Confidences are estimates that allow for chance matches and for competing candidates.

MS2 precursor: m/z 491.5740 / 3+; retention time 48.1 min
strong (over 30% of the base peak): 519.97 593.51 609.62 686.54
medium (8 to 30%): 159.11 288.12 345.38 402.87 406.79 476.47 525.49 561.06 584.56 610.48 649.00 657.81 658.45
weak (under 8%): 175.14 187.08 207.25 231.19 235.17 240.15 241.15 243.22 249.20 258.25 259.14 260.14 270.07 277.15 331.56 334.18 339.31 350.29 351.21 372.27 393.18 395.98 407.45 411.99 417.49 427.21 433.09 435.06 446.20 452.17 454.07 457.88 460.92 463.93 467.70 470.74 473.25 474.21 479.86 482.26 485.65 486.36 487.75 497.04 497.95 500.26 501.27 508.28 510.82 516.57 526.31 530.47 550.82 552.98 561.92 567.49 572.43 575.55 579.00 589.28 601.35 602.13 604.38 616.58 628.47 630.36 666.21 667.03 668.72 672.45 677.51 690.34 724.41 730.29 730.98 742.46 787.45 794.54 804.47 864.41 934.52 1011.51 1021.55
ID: TGEFSFDASTVRR 99%
Elemental formula: C63H97N19O22
Precursor error: -3.7 ppm
Explained intensity: 54%
Backbone bonds with an ion: 8 of 12
Protein's organism: Pogona vitticeps
Observed mass: 1471.700 Da
Stretches of unproven order: A8-R12
Assignments: [(159.11, "b_2"), (175.14, "y_1"), (270.07, "b_3-18"), (288.12, "b_3"), (345.38, "y_6^2+"), (402.87, "y_7^2+"), (476.47, "y_8^2+"), (519.97, "y_9^2+"), (584.56, "y_10-18^2+"), (593.51, "y_10^2+"), (601.35, "y_5-17"), (649.00, "y_11-18^2+"), (657.81, "y_11^2+"), (686.54, "y_12^2+")]

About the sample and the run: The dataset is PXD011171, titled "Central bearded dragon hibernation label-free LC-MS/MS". Origin (species): Pogona vitticeps. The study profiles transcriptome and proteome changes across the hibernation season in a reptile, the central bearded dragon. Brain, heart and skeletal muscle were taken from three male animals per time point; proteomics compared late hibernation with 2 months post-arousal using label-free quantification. Enzyme used for proteolysis: trypsin. Mass spectrometer: Orbitrap Fusion Lumos. Fragment m/z values are accurate only to about 0.5.